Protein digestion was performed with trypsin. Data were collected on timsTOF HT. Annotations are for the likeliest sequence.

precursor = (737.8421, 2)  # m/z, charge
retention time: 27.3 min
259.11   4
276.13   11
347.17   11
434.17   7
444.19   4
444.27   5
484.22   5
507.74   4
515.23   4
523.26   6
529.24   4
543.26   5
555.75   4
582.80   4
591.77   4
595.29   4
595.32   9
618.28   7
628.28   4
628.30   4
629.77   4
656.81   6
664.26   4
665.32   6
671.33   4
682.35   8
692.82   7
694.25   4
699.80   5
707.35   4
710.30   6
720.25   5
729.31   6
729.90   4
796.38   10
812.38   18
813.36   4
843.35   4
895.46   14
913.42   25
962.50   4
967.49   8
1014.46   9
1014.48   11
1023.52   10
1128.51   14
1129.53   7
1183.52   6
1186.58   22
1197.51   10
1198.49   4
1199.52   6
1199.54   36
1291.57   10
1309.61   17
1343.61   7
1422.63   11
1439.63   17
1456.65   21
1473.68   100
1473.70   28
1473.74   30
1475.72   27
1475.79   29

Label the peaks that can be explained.
- 595.32: y5
- 812.38: y7 +GC[Carbamidomethyl]
- 913.42: y8 +T
- 1014.46: y9 +T
- 507.74: y9^2
- 1128.51: y10 +N
- 1199.54: y11 +A
- 276.13: b2 +FQ
- 347.17: b3 +A
- 555.75: y10-18^2
- 591.77: y11-17^2
- 1309.61: y12-18
- 259.11: b2-17
- 444.19: b4-17
- 729.31: prec-17^2

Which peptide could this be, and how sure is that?
FQANTTGC[Carbamidomethyl]YSVAR [0.99]

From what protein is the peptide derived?
Gliding motility-associated C-terminal domain-containing protein (D1631_12535, A0A3M7TGJ1), residues 955 to 967 (not unique: other genes encoding it, 1).

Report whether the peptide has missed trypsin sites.
No missed sites.

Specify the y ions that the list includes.
y5, y7, y8, y9, y10 and y11.